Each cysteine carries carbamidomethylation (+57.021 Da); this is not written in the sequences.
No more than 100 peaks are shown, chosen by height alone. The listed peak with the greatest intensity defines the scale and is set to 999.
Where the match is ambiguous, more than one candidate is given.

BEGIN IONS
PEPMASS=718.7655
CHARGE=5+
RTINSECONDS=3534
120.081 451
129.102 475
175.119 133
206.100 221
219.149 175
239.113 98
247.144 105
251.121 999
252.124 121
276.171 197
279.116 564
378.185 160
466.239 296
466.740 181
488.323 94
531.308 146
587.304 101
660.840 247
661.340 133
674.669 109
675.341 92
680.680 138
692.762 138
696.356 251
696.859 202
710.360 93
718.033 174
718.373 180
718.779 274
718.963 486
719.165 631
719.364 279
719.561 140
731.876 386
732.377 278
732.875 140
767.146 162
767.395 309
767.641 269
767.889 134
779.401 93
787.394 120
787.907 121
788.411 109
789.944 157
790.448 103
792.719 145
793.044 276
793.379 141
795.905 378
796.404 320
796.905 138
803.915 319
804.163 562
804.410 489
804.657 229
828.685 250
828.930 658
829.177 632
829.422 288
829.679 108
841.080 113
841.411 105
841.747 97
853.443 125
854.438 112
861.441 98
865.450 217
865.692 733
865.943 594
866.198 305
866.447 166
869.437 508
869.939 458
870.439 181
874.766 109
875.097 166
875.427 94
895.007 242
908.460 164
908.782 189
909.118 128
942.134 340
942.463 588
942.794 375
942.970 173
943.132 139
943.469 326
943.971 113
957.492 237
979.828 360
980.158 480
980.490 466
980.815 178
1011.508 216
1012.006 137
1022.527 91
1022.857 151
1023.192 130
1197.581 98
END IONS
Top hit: MFVFKITTTKQQDHFFQAAFLEERDAWVR 99%
Monoisotopic mass: 3588.7976 Da
Mass error: -1.8 ppm
Share of listed intensity explained: 46%
Bond coverage: 19 of 28
Protein: Pleckstrin (PLEK, P08567)
Protein positions: 66-94
Peak annotations: immonium F at 120.081, y1 at 175.119, a2 at 251.121, a2 isotope at 252.124, b2 at 279.116, b3 at 378.185, y7++ at 466.239, y7++ isotope at 466.740, internal VFKI at 488.323, y4 at 531.308, y9++ at 587.304, y10++ at 660.840, y10++ isotope at 661.340, y16+++ at 674.669, y11++ at 696.356, y11++ isotope at 696.859, y12++ at 731.876, y12++ isotope at 732.377, y12++ 2nd isotope at 732.875, y13-NH3++ at 787.394, y13++ at 795.905, y13++ isotope at 796.404, y13++ 2nd isotope at 796.905, y20+++ at 841.080, y20+++ isotope at 841.411, y20+++ 2nd isotope at 841.747, b14++ at 853.443, y14++ at 869.437, y14++ isotope at 869.939, y14++ 2nd isotope at 870.439, y21+++ at 874.766, y21+++ isotope at 875.097, y21+++ 2nd isotope at 875.427, y22+++ at 908.460, y23+++ at 942.134, y23+++ isotope at 942.463, y23+++ 2nd isotope at 942.794, y23+++ 3rd isotope at 943.132, y24+++ at 979.828, y24+++ isotope at 980.158, y24+++ 2nd isotope at 980.490, y16++ at 1011.508, y16++ isotope at 1012.006, y25+++ at 1022.527, y25+++ isotope at 1022.857, y25+++ 2nd isotope at 1023.192

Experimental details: The sample under study is from Homo sapiens. Proteins were subjected to digestion with trypsin. Peptide fragmentation: HCD.